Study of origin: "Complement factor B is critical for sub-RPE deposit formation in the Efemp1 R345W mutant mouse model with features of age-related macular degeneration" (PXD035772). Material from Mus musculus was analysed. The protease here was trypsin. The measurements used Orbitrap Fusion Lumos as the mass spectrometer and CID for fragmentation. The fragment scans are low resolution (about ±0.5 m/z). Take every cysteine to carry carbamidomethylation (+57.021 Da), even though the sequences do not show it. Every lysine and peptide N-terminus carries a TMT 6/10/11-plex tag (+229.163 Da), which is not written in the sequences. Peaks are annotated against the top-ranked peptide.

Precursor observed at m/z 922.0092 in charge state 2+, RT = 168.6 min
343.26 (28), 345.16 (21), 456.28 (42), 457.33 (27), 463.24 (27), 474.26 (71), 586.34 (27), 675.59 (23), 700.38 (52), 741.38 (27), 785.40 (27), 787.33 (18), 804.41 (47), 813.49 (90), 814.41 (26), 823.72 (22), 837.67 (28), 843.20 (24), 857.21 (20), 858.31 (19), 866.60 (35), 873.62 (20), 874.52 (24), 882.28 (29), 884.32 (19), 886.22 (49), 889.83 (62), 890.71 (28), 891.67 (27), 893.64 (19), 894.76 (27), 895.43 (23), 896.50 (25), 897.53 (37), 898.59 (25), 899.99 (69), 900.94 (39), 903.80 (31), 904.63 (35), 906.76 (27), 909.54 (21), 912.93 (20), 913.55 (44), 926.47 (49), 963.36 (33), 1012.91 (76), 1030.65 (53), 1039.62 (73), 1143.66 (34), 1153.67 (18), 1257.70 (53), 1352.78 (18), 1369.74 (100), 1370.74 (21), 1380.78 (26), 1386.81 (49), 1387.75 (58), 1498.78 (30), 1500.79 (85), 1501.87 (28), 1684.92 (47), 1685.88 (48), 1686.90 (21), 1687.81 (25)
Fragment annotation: 345.16 y3, 474.26 y4, 804.41 y7, 1030.65 y9, 1143.66 y10, 1257.70 y11, 1386.81 y12, 1500.79 y13, 343.26 b1, 457.33 b2, 586.34 b3, 700.38 b4, 813.49 b5, 926.47 b6, 1039.62 b7, 1153.67 b8, 1369.74 b10, 1498.78 b11, 456.28 y4-H2O, 787.33 y7-NH3, 909.54 b6-NH3, 1352.78 b10-NH3, 785.40 a5, 912.93 p-H2O++, 814.41 b5 isotope, 1370.74 b10 isotope, 1501.87 y13 isotope
Top hit: INENLIINTDELGR
Conf.: 99%
Alternatives: nothing close
PTMs: only the fixed ones; Theoretical neutral mass: 1842.0050 Da; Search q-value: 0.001; Protein match: T-complex protein 1 subunit alpha (Tcp1, P11983); Location: 132-145; Protein's organism: Mus musculus; Peptide ends: one end was not made by the enzyme; Order not shown by the fragments: T9-D10, L12-R14